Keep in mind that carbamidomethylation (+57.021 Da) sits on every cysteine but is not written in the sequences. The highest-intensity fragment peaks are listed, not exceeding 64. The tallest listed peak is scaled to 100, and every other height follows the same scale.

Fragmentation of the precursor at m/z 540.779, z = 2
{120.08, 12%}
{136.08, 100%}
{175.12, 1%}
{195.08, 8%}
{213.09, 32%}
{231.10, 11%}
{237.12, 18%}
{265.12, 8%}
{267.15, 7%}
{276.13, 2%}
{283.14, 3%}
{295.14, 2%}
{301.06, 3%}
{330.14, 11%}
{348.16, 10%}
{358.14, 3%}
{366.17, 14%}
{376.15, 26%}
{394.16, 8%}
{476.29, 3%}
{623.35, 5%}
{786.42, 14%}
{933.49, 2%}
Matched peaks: 120.08 (immonium F), 136.08 (immonium Y), 175.12 (y1), 267.15 (a2), 295.14 (b2), 476.29 (y4), 623.35 (y5), 786.42 (y6), 933.49 (y7)
Possible identities:
- FFYFSTLR: 0.99
PTMs: none; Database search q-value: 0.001; Source protein: Uncharacterized protein LOC113503664 (LOC113503664, A0A7E5WL72); Organism: Trichoplusia ni; Stretches of unproven order: S5-L7

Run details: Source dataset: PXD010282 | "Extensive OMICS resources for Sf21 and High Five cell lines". Organisms in this study: Spodoptera frugiperda and Trichoplusia ni. Recorded for this sample: strain: High Five; material: cells; extract: tryptic peptides, high pH reversed-phase prefractionated; method: MaxQuant Andromeda peak list, HCD FTMS. The sample was digested using trypsin. Fragment peaks have been charge-reduced to 1+ wherever their charge could be determined.